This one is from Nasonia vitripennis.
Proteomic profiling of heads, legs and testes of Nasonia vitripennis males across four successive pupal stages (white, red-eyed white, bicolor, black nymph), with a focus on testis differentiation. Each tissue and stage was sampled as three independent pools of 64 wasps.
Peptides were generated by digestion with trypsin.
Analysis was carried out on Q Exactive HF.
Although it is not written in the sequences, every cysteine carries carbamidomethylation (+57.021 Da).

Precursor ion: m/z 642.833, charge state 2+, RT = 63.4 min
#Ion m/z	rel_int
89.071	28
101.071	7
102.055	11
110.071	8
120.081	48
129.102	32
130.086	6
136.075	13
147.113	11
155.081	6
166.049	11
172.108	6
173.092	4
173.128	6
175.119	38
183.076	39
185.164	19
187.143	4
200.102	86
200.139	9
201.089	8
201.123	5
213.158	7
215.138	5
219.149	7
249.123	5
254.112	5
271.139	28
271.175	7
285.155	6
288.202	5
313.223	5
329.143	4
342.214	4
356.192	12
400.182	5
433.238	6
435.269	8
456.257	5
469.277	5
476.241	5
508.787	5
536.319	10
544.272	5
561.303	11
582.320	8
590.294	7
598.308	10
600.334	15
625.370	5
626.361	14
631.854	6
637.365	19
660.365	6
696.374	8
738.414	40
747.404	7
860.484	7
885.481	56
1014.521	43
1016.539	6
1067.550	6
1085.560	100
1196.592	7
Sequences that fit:
1. AQAEFTTTFLR 0.99
Modifications: none | Calculated monoisotopic mass: 1283.6510 Da | Matched intensity: 63% | Protein match: Secretory carrier-associated membrane protein (A0A7M7QBN5) | Position in protein: 312-322 | Species: Nasonia vitripennis | Stretches of unproven order: A1-Q2
Assigned peaks:
m/z 175.12: y(1)
m/z 288.20: y(2)
m/z 435.27: y(3)
m/z 536.32: y(4)
m/z 637.37: y(5)
m/z 738.41: y(6)
m/z 885.48: y(7)
m/z 1014.52: y(8)
m/z 1085.56: y(9)
m/z 200.10: b(2)
m/z 271.14: b(3)
m/z 400.18: b(4)
m/z 271.18: y(2)-NH3
m/z 1067.55: y(9)-H2O
m/z 1196.59: y(10)-NH3
m/z 598.31: y(10)-H2O++
m/z 183.08: b(2)-NH3
m/z 254.11: b(3)-NH3
m/z 172.11: a(2)
m/z 249.12: internal FT
m/z 329.14: internal QAE
m/z 101.07: Q immonium
m/z 102.06: E immonium
m/z 120.08: F immonium